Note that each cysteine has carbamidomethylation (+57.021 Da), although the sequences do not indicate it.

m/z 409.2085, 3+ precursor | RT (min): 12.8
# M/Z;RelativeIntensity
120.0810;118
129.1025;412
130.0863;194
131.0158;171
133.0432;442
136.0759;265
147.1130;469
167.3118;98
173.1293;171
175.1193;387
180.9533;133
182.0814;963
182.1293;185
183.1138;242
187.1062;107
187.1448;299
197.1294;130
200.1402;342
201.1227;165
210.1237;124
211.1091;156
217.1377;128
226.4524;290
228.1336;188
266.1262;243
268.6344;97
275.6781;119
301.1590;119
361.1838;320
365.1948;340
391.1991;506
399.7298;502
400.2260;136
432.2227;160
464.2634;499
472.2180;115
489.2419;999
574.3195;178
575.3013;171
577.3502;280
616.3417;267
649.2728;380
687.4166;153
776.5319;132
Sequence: GAHVVLCGAGER (99%)
Mods: only the fixed ones | Elemental formula: C50H84N18O16S | Calculated monoisotopic mass: 1224.6033 Da | Error: +0.3 ppm | Measured neutral mass: 1224.604 Da
Peak labels:
133.0432  C(cam) immonium
175.1193  y1
266.1262  b3
361.1838  y3
365.1948  b4
432.2227  y4
464.2634  b5
472.2180  y5-NH3
489.2419  y5
577.3502  b6
649.2728  y6

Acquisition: Experimental condition: organism: Mycobacterium smegmatis; material: cell lysate immunoprecipitate; treatment: anti-FLAG pull-down; time: 12 h growth. Protease used: trypsin. Instrument: orbitrap; fragmentation: HCD.